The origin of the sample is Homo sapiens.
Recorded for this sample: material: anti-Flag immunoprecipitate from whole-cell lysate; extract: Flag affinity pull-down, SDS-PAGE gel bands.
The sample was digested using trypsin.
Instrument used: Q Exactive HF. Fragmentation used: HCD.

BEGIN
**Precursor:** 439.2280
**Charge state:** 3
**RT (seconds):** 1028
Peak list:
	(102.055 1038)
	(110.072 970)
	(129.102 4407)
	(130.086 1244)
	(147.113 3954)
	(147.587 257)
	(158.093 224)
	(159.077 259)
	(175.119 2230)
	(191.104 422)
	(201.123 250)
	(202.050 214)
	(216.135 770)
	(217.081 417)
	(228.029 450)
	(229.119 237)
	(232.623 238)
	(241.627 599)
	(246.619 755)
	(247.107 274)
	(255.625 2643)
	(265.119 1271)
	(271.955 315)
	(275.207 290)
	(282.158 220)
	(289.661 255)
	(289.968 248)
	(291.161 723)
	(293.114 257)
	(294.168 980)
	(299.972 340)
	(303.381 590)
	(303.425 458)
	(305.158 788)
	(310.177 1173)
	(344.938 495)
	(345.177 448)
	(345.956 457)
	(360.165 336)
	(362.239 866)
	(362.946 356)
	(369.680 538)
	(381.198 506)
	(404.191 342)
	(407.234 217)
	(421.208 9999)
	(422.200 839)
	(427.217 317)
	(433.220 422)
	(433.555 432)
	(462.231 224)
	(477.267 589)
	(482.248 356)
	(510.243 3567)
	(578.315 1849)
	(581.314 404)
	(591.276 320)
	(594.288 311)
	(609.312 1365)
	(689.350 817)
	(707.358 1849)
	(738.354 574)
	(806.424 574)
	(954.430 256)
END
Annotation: 102.055 -> imm. E; 110.072 -> imm. H; 129.102 -> y1-H2O; 130.086 -> y1-NH3; 147.113 -> y1; 147.587 -> b2(2+); 191.104 -> b3(2+); 201.123 -> internal-EV-CO; 216.135 -> internal-SK; 217.081 -> internal-SE; 229.119 -> internal-EV; 246.619 -> b4-H2O(2+); 247.107 -> b4-NH3(2+); 255.625 -> b4(2+); 275.207 -> y2; 289.661 -> y5(2+); 294.168 -> b2; 305.158 -> b5(2+); 345.177 -> y6-H2O(2+); 362.239 -> y3; 369.680 -> b6(2+); 381.198 -> b3; 433.220 -> precursor-H2O(3+); 433.555 -> precursor-NH3(3+); 477.267 -> y4; 482.248 -> a4; 510.243 -> b4; 578.315 -> y5; 581.314 -> a5; 609.312 -> b5; 689.350 -> y6-H2O; 707.358 -> y6; 738.354 -> b6; 806.424 -> y7; 954.430 -> b8
ID: RHSEVETDSKK (confident, 99%)
Mods: none
Molecular formula: C53H90N18O21
Precursor mass error: +7.1 ppm
Bonds covered: 9 of 10
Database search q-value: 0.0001
Source protein: Cell growth-regulating nucleolar protein (LYAR, Q9NX58)
Species: Homo sapiens
Precursor neutral mass: 1314.662 Da
Residues the ladder does not order: R1-H2